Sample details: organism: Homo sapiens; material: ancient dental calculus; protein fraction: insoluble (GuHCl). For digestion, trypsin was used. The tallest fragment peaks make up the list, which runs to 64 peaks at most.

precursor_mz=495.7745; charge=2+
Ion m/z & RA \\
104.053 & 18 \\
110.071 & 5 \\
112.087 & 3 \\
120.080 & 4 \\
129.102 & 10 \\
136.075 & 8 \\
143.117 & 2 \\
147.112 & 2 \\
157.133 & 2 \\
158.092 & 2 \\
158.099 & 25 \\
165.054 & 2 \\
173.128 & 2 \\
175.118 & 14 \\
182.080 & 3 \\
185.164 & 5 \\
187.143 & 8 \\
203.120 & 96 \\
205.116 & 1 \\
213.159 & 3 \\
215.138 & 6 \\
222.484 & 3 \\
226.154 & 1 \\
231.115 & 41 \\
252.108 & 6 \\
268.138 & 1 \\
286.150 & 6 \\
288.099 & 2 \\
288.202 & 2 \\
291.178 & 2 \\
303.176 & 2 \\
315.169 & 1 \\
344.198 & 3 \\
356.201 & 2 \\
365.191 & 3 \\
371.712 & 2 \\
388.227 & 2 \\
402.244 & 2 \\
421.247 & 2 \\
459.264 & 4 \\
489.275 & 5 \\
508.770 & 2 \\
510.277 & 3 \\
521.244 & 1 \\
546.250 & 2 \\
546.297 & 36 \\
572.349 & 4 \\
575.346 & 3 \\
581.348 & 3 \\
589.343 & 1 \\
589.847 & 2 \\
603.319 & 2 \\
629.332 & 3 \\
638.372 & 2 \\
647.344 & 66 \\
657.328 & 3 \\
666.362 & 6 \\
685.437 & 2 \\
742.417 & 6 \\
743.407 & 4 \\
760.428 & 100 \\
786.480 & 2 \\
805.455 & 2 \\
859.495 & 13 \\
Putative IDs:
1) MVLTGSVQR	secure, 99%
Modified residues: none
Monoisotopic mass: 989.5328 Da
Mass error: +1.7 ppm
Observed mass: 989.534 Da
Identified fragments: {"y1": 175.118, "y2": 303.176, "y3": 402.244, "y4": 489.275, "y5": 546.297, "y6": 647.344, "y7": 760.428, "y8": 859.495, "b2": 231.115, "b3": 344.198, "y1-NH3": 158.092, "y2-NH3": 286.150, "y6-H2O": 629.332, "y6-H2O 2+": 315.169, "y7-H2O": 742.417, "y7-NH3": 743.407, "y7-H2O 2+": 371.712, "y8-H2O 2+": 421.247, "a2": 203.120, "internal VL-CO": 185.164, "internal LT-CO": 187.143, "internal VL": 213.159, "internal LT": 215.138, "M immonium": 104.053, "R-NH3 immonium": 112.087}